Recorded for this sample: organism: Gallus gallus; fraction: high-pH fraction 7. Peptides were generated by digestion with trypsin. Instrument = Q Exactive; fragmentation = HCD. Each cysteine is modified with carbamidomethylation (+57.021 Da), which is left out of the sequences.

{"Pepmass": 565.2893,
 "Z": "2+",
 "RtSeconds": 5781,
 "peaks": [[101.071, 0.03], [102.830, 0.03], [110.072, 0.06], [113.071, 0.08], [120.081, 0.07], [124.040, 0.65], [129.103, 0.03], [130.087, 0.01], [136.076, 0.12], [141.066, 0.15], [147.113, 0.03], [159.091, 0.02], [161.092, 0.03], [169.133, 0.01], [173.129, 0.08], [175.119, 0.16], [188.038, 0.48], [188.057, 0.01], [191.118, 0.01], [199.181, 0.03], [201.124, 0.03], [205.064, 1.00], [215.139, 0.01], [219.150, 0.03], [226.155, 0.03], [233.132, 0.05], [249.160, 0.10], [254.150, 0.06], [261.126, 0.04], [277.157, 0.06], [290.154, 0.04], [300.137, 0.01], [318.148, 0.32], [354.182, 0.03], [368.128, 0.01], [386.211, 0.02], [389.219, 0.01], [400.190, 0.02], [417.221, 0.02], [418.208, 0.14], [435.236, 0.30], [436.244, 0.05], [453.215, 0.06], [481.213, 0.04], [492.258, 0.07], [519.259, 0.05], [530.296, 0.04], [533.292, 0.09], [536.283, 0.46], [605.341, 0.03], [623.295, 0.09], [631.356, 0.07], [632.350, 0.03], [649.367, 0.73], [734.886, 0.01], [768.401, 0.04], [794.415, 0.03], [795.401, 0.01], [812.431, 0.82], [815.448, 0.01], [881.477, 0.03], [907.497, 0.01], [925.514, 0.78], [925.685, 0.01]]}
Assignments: 175.119 -> y1; 435.236 -> y3; 536.283 -> y4; 649.367 -> y5; 812.431 -> y6; 925.514 -> y7; 205.064 -> b2; 318.148 -> b3; 481.213 -> b4; 418.208 -> y3-NH3; 519.259 -> y4-NH3; 631.356 -> y5-H2O; 794.415 -> y6-H2O; 795.401 -> y6-NH3; 907.497 -> y7-H2O; 141.066 -> b2-CH4SO; 254.150 -> b3-CH4SO; 300.137 -> b3-H2O; 530.296 -> b5-CH4SO; 290.154 -> a3; 453.215 -> a4; 533.292 -> p-CH4SO++; 215.139 -> int LT; 233.132 -> int M[Oxidation]L-CO; 249.160 -> int LY-CO; 261.126 -> int M[Oxidation]L; 277.157 -> int LY; 136.076 -> imm. Y
Peptide call: GM[Oxidation]LYLTPYR
Confidence: 99%
Alternatives: none close
Modifications: oxidation on M2 | Chemical formula: C52H80N12O14S | Precursor mass error: +0.2 ppm | Cleavages seen: 6 of 8